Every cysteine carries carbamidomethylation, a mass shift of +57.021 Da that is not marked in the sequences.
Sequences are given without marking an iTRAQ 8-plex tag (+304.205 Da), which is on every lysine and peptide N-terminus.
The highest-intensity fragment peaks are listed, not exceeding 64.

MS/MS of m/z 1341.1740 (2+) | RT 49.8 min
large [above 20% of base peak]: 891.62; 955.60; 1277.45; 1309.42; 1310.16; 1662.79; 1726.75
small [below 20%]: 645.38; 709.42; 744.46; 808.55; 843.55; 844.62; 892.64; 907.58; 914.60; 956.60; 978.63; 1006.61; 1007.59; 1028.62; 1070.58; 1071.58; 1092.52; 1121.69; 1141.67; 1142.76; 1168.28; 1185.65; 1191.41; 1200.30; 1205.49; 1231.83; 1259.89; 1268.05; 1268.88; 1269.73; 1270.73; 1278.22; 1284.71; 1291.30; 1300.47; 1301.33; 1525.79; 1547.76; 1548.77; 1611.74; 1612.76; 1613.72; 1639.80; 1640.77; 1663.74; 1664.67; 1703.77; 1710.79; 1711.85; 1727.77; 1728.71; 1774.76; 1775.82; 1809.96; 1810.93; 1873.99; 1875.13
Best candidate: M(ox)QEVVANLQYDDGSGM(ox)KR
How sure: 0.90
PTMs: oxidation on M1 and oxidation on M16 | Chemical formula: C98[13C]14H185N31[15N]2O38S2 | Theoretical neutral mass: 2680.3410 Da | Matched intensity: 26% | Backbone bonds with an ion: 9 of 17 | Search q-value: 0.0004 | Protein: DNA damage-binding protein 1 (Ddb1, Q9ESW0) | Protein positions: 1105-1122 | Observed mass: 2680.333 Da | Order not shown by the fragments: M1-E3, Q9-Y10, G13-R18
Annotated peaks:
709.42	b3
808.55	b4
843.55	y12-18^2
907.58	b5
955.60	y6
956.60	y6 iso1
978.63	b6
1070.58	y7
1071.58	y7 iso1
1092.52	b7
1185.65	y8
1205.49	b8
1611.74	b11
1612.76	b11 iso1
1703.77	y12
1726.75	b12
1727.77	b12 iso1
1774.76	y13
1775.82	y13 iso1
1873.99	y14
1875.13	y14 iso1

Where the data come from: Taxon: Rattus rattus. Recorded for this sample: material: INS-1E insulinoma cells; strain: INS-1E. Proteins were proteolysed with trypsin. The mass spectrometer used was LTQ Orbitrap Velos, with CID as the fragmentation method. Fragment tolerance: 0.5 m/z.